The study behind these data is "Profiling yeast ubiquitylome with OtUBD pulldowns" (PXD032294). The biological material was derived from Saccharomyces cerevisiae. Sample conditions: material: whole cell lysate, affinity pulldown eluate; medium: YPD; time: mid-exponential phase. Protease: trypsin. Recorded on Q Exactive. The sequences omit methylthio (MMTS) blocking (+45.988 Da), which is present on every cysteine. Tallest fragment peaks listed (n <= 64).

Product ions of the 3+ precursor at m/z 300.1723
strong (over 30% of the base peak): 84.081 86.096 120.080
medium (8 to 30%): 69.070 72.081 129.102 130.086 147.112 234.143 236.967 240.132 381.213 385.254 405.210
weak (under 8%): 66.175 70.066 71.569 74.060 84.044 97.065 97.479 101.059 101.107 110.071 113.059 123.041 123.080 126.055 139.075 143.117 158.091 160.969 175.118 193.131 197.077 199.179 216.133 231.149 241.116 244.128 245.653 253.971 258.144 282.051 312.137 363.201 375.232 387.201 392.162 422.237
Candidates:
* KEFIFSK: 0.95
Mods: none
Molecular formula: C44H67N9O11
Calculated monoisotopic mass: 897.4960 Da
Share of listed intensity explained: 68%
Bonds covered: 5 of 6
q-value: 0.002
From protein: Multifunctional tryptophan biosynthesis protein (TRP3, P00937)
Residues: 343-349
Residues the ladder does not order: K1-E2
Ion assignments:
86.096,L/I immonium
120.080,F immonium
84.081,K-NH3 immonium
129.102,y1-H2O
234.143,y2
147.112,y1
405.210,b3
381.213,y3
130.086,y1-NH3
240.132,b2-H2O
387.201,b3-H2O
216.133,y2-H2O
258.144,b2
84.044,E-H2O immonium
74.060,y1 2+
101.107,a1
241.116,b2-NH3
363.201,y3-H2O